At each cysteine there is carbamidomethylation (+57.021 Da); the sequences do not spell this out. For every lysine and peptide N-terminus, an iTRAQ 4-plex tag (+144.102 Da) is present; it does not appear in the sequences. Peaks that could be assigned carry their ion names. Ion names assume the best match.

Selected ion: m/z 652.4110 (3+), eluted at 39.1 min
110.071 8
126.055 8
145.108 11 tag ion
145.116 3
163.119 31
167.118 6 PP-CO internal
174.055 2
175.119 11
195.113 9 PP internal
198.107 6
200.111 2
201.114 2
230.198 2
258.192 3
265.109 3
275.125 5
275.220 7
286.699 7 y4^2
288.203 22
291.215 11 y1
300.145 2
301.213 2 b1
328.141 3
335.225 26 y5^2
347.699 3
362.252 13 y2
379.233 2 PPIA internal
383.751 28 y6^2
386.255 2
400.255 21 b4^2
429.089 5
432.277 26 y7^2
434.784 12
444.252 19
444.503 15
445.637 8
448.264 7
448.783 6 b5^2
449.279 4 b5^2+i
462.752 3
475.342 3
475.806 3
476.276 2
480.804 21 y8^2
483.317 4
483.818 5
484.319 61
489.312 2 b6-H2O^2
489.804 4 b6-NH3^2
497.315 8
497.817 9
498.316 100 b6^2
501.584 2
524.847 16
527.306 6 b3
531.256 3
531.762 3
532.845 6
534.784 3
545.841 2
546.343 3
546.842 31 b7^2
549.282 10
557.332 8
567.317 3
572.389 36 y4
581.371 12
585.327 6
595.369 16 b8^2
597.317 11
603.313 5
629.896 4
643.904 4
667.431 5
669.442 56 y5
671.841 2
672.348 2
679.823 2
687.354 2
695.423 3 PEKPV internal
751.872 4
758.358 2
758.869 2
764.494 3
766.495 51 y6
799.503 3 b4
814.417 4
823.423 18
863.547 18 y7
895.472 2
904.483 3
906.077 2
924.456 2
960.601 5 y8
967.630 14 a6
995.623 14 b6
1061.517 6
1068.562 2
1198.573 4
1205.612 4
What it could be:
* RPEKPVPPPPPIAK (prob. 99%)
Mods: only the fixed ones | Elemental formula: C84[13C]9H155N22[15N]3O20 | Calculated mass: 1954.2093 Da | Precursor error: +0.9 ppm | Intensity explained: 54% | Cleavages seen: 11 of 13 | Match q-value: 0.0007 | Protein: CD2-associated protein (CD2AP, Q9Y5K6) | Residues: 412-425 | Measured neutral mass: 1954.211 Da | Stretches of unproven order: P2-E3, P11-I12

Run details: Species sampled: Homo sapiens. Proteolysis was carried out with trypsin. Mass spectrometer: LTQ Orbitrap Velos.